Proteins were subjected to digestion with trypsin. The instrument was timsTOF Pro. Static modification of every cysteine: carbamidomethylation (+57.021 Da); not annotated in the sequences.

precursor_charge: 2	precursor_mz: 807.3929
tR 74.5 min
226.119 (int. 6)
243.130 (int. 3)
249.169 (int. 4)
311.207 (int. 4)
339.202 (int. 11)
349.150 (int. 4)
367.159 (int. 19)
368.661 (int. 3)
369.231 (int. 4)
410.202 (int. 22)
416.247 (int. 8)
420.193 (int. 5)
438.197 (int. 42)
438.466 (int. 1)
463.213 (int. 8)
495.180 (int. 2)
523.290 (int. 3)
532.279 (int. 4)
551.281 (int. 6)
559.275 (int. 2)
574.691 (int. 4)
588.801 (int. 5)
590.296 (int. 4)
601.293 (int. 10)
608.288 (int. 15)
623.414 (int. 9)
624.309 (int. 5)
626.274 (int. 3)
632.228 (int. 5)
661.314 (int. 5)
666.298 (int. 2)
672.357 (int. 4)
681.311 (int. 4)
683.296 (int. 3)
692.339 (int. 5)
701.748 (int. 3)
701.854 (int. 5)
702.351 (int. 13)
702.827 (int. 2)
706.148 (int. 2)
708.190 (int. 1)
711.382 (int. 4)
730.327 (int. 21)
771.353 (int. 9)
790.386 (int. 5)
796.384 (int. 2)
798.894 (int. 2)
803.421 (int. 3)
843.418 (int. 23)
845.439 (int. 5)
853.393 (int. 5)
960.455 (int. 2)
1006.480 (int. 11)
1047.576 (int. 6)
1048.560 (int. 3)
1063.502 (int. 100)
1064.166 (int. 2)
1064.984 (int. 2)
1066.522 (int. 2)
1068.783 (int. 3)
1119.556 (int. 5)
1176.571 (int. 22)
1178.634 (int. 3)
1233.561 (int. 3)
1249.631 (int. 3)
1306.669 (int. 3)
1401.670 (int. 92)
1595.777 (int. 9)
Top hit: (pyro)-QTPGAIGYIEYGYAK
P(correct): 99%
Mods: cyclisation to pyroglutamate on the N-terminus
Mass error: -3.8 ppm
Intensity explained: 73%
Order not fixed by the main ion series: Q1-T2, P3-G4, Y13-K15
Assigned peaks:
ion	m/z
y9	1063.502
y13	1401.670
b5	438.197
y7	843.418
a5	410.202
b11	1176.571
y6	730.327
b4	367.159
b7	608.288
y8	1006.480
internal-PGAI	339.202
y5	601.293
b8	771.353
internal-GYIE	463.213
b6	551.281
internal-PGA	226.119
y10++	588.801
y13-H2O++	692.339
y11++	624.309
b5-H2O	420.193
b4-H2O	349.150
b7-H2O	590.296
internal-IE	243.130
b12	1233.561
precursor-NH3++	798.894